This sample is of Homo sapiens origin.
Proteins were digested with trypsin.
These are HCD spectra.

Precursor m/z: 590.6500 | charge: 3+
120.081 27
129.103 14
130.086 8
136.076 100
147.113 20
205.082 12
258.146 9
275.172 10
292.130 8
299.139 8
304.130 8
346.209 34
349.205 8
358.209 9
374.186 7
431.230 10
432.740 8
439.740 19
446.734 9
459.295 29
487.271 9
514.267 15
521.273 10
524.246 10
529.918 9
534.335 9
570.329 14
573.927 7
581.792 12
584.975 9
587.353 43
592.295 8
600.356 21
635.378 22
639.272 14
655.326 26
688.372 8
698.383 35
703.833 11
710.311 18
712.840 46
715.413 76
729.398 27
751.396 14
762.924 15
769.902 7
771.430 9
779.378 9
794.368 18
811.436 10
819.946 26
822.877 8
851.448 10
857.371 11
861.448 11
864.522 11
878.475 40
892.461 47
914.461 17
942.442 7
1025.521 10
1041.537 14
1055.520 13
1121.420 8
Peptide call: MNKLIEYYQQLAQK
Probability correct: 99%
Mods: none
Molecular formula: C80H128N20O23S
Calculated mass: 1768.9182 Da
Backbone bonds with an ion: 13 of 13
Measured neutral mass: 1768.928 Da
Residues the ladder does not order: none
Fragment assignments:
120.081 27 ?
129.103 14 y1-H2O
130.086 8 y1-NH3
136.076 100 imm(Y)
147.113 20 y1
205.082 12 ?
258.146 9 y2-NH3
275.172 10 y2
292.130 8 YQ internal
299.139 8 ?
304.130 8 ?
346.209 34 y3
349.205 8 ?
358.209 9 y6++
374.186 7 b3
431.230 10 y7-NH3++
432.740 8 ?
439.740 19 y7++
446.734 9 b7++
459.295 29 y4
487.271 9 b4
514.267 15 ?
521.273 10 y8++
524.246 10 ?
529.918 9 ?
534.335 9 ?
570.329 14 y5-NH3
573.927 7 ?
581.792 12 ?
584.975 9 precursor-NH3+++
587.353 43 y5
592.295 8 b9++
600.356 21 b5
635.378 22 ?
639.272 14 ?
655.326 26 ?
688.372 8 ?
698.383 35 y6-NH3
703.833 11 ?
710.311 18 ?
712.840 46 ?
715.413 76 y6
729.398 27 b6
751.396 14 ?
762.924 15 y12++
769.902 7 ?
771.430 9 ?
779.378 9 ?
794.368 18 ?
811.436 10 y13-NH3++
819.946 26 y13++
822.877 8 ?
851.448 10 ?
857.371 11 ?
861.448 11 y7-NH3
864.522 11 ?
878.475 40 y7
892.461 47 b7
914.461 17 ?
942.442 7 ?
1025.521 10 ?
1041.537 14 y8
1055.520 13 b8
1121.420 8 ?